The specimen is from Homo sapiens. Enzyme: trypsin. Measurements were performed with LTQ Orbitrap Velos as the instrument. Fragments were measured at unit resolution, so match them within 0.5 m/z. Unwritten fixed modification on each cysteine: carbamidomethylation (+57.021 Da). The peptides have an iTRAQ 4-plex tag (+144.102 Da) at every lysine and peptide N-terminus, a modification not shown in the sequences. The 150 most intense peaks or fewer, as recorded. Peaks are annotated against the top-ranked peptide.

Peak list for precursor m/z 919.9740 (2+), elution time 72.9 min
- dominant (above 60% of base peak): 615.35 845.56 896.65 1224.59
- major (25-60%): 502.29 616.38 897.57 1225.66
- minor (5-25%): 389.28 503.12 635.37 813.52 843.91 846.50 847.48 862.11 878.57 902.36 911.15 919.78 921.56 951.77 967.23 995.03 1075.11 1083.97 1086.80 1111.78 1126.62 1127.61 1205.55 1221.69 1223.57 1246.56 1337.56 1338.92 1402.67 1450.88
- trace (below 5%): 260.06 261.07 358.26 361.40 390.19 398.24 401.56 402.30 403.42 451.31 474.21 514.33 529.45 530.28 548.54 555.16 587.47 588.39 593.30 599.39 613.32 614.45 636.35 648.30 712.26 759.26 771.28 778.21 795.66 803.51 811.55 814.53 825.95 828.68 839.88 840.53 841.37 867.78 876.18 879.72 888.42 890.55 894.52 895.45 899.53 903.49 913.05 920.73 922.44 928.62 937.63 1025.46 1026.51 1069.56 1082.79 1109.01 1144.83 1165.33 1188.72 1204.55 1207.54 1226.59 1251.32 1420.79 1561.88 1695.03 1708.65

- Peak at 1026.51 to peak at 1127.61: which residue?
  Gap: 101.10 | Match: threonine (T) | Residue mass: 101.05

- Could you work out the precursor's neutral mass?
  1837.933 Da, i.e. (m/z − 1.00728) × 2.

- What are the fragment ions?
  y4 (635.37) | y6 +PI (845.56) | y7 +T(+79.97) (1026.51) | y8 +T (1127.61) | y9 +P (1224.59) | b1 +D (260.06) | b2 +E (389.28) | b3 +I (502.29) | b4 +L (615.35) | b6 +PT (813.52) | b11 (1420.79) | y2-NH3 (402.30) | y7-H3PO4 (928.62) | y9-H3PO4 (1126.62) | y9-NH3 (1207.54) | y12-H2O (1561.88) | b7-H3PO4 (896.65) | b11-H2O (1402.67) | a4 (587.47) | precursor-H2O++ (911.15) | b2 isotope (390.19) | b3 isotope (503.12) | b4 isotope (616.38) | y4 isotope (636.35) | b6 isotope (814.53) | y6 isotope (846.50) | b7-H3PO4 isotope (897.57) | y9 isotope (1225.66)

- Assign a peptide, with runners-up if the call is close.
  DEILPTT(+79.97)PISEQK (99%)